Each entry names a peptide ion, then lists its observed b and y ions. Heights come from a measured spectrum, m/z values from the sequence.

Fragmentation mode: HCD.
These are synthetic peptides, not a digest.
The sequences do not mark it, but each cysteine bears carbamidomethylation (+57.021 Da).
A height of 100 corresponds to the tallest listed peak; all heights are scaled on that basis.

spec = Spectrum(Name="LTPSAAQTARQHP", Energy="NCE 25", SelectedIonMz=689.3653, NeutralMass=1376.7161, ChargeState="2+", MZ=[116.071,215.139,253.130,533.773,537.289,582.299,608.326,631.834,632.823,709.374,837.433,908.470,979.507,1066.539,1125.601,1163.592,1262.660], relInt=[3,4,2,6,1,100,1,48,8,2,3,4,1,2,4,7,3], assignment=["y1+","b2+","y2+","y10++","y4+","y11++","y5+","b12++","y12++","y6+","y7+","y8+","y9+","y10+","b11+","y11+","b12+"])

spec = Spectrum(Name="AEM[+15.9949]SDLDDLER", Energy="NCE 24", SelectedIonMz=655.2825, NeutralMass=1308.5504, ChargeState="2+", MZ=[175.119,201.087,304.162,348.122,417.246,435.154,532.273,550.181,555.243,619.764,647.299,663.265,760.384,778.292,875.411,893.319,962.443,1006.403,1109.478,1135.446], relInt=[9,24,9,23,8,6,14,13,100,10,38,7,34,4,30,2,75,2,34,2], assignment=["y1+","b2+","y2+","b3+","y3+","b4+","y4+","b5+","y9++","y10++","y5+","b6+","y6+","b7+","y7+","b8+","y8+","b9+","y9+","b10+"])

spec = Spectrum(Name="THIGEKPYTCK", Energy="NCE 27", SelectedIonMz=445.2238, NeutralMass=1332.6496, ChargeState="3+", MZ=[147.113,239.114,307.143,334.657,352.198,382.208,398.705,408.191,463.226,491.737,538.262,548.279,571.254,616.808,666.357,668.307,796.402,982.466], relInt=[15,85,13,58,31,4,9,18,2,60,24,100,13,5,9,65,4,5], assignment=["y1+","b2+","y2+","y5++","b3+","b7++","y6++","y3+","y7++","y8++","b5+","y9++","y4+","y10++","b6+","y5+","y6+","y8+"])

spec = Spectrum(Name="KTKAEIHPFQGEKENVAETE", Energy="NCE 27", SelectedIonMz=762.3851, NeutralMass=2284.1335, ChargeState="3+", MZ=[148.060,249.108,378.151,404.737,526.798,590.827,739.344,808.468,918.984,954.502,964.455,1019.024,1028.503,1069.547,1079.027], relInt=[60,100,20,20,27,20,20,87,27,53,20,67,20,20,53], assignment=["y1+","y2+","y3+","b7++","b9++","b10++","y13++","b7+","b16++","b17++","y17++","b18++","y18++","b19++","y19++"])